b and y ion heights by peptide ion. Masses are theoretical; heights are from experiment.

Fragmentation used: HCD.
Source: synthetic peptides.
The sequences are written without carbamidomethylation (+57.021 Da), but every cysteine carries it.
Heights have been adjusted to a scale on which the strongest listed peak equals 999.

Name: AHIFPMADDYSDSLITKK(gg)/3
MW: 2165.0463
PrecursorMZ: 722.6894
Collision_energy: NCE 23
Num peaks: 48
209.103 330 b2
261.156 220 y1
302.195 10 y4++
322.187 270 b3
358.737 20 y5++
384.697 60 b7++
389.251 210 y2
402.253 30 y6++
442.210 30 b8++
459.766 20 y7++
469.256 330 b4
490.298 689 y3
499.724 120 b9++
503.282 120 y8++
566.309 30 b5
581.255 130 b10++
584.814 90 y9++
603.382 999 y4
624.771 170 b11++
642.328 30 y10++
682.285 150 b12++
697.349 190 b6
699.841 50 y11++
716.466 330 y5
725.801 440 b13++
735.360 30 y12++
768.386 170 b7
782.343 150 b14++
803.499 360 y6
838.885 100 b15++
849.406 450 y14++
883.413 120 b8
889.409 100 b16++
918.525 400 y7
922.940 360 y15++
953.456 30 b17++
979.482 230 y16++
998.440 659 b9
1005.557 440 y8
1161.503 170 b10
1168.621 60 y9
1248.535 40 b11
1283.648 20 y10
1363.562 70 b12
1398.675 20 y11
1450.594 80 b13
1563.678 60 b14
1676.762 20 b15

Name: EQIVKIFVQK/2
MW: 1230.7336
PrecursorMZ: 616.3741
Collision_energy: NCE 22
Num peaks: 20
147.113 569 y1
258.108 999 b2
275.171 400 y2
371.193 659 b3
374.240 240 y3
431.281 40 y7++
470.261 300 b4
487.823 420 y8++
521.308 450 y4
543.321 200 b9++
551.853 709 y9++
598.356 70 b5
634.392 500 y5
711.440 280 b6
762.487 819 y6
858.508 130 b7
861.556 919 y7
957.577 320 b8
974.640 809 y8
1085.635 320 b9

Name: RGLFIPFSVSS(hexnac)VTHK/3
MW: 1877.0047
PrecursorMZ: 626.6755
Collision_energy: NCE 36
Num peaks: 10
147.113 340 y1
284.172 659 y2
294.187 50 b5++
385.219 539 y3
474.282 420 b4
587.366 999 b5
774.399 160 y5
831.488 80 b7
918.520 240 b8
1017.588 70 b9

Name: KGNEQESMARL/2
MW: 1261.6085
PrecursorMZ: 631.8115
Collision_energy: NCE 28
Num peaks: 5
566.264 500 b10++
577.313 500 y5
706.355 250 y6
834.414 500 y7
1134.521 999 y10

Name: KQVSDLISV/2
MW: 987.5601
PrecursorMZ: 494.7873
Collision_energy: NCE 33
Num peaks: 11
118.086 400 y1
205.118 999 y2
257.161 50 b2
318.202 10 y3
356.229 90 b3
436.248 30 b8++
443.261 50 b4
558.288 270 b5
671.372 799 b6
784.456 260 b7
871.488 70 b8

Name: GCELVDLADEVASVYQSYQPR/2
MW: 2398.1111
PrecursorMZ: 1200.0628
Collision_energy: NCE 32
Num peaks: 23
175.119 859 y1
218.059 649 b2
272.172 769 y2
347.102 939 b3
400.230 300 y3
460.186 579 b4
559.254 260 b5
563.294 230 y4
650.326 430 y5
674.281 170 b6
778.384 300 y6
787.365 190 b7
858.403 220 b8
941.448 899 y7
1040.516 250 y8
1127.548 949 y9
1198.585 999 y10
1297.654 729 y11
1426.696 310 y12
1541.723 669 y13
1612.760 759 y14
1725.844 280 y15
1840.871 310 y16

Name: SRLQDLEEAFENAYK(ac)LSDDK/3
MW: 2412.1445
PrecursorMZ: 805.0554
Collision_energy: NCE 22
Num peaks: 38
147.113 40 y1
262.140 130 y2
377.167 210 y3
421.722 50 b7++
455.729 120 y7++
464.199 829 y4
485.283 40 b4
486.243 220 b8++
491.248 40 y8++
521.762 529 b9++
548.269 100 y9++
577.283 539 y5
595.296 300 b10++
600.310 40 b5
612.791 110 y10++
659.817 370 b11++
686.325 130 y11++
713.394 70 b6
716.839 240 b12++
721.844 30 y12++
747.388 490 y6
752.357 999 b13++
833.889 150 b14++
842.437 190 b7
910.452 919 y7
918.942 500 b15++
971.479 240 b8
975.484 400 b16++
981.489 340 y8
1019.000 150 b17++
1042.516 649 b9
1076.513 50 b18++
1095.532 569 y9
1189.585 220 b10
1224.574 400 y10
1318.627 130 b11
1371.643 180 y11
1503.707 50 b13

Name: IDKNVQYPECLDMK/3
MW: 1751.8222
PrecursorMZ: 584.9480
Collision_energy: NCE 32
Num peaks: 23
147.113 170 y1
229.118 70 b2
278.153 360 y2
285.666 20 b5++
349.695 80 b6++
357.213 30 b3
393.180 100 y3
446.699 340 y7++
471.256 90 b4
506.264 60 y4
528.230 30 y8++
570.325 110 b5
666.295 250 y5
698.383 220 b6
762.863 30 y12++
795.338 220 y6
820.376 50 y13++
861.446 60 b7
892.390 999 y7
1055.454 170 y8
1183.512 20 y9
1282.581 20 y10
1396.624 20 y11

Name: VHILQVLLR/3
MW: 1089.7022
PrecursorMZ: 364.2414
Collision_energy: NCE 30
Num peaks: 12
175.119 470 y1
201.147 50 y3++
237.135 719 b2
288.203 699 y2
296.184 20 b5++
350.219 889 b3
401.287 999 y3
463.303 310 b4
500.355 430 y4
591.361 190 b5
628.414 20 y5
690.430 40 b6